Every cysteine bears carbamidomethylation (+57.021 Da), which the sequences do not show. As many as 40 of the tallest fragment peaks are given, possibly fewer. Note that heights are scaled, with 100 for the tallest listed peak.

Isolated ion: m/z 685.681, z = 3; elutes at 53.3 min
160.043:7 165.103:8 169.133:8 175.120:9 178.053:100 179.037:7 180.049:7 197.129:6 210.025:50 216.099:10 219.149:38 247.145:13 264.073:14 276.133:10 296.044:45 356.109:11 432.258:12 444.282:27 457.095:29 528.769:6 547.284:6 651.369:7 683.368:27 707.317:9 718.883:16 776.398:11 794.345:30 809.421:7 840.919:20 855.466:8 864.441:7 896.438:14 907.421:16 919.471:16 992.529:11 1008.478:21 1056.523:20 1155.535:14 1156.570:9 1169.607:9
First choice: VFQEDAPVIHQEM(ox)IGGLR 99%
Modified residues: oxidation on M13 | Formula: C90H143N25O28S | Cleavages seen: 9 of 17 | Protein match: Complement C3 (C3, P01024) | Organism: Homo sapiens
Peak annotations: 175.12 [y1], 219.15 [a2], 247.15 [b2], 528.77 [y9++], 651.37 [y12-CH4SO++], 683.37 [y12++], 718.88 [y13++], 776.40 [y14++], 840.92 [y15++], 855.47 [y8-CH4SO], 896.44 [y16-NH3++], 919.47 [y8], 992.53 [y9-CH4SO], 1056.52 [y9], 1169.61 [y10]

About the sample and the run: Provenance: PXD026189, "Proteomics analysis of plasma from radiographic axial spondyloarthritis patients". Organism: Homo sapiens. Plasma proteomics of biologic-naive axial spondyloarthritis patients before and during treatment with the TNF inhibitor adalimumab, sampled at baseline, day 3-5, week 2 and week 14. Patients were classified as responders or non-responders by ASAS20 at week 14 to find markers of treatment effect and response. The enzyme used for digestion was trypsin. The instrument in this experiment was Q Exactive HF.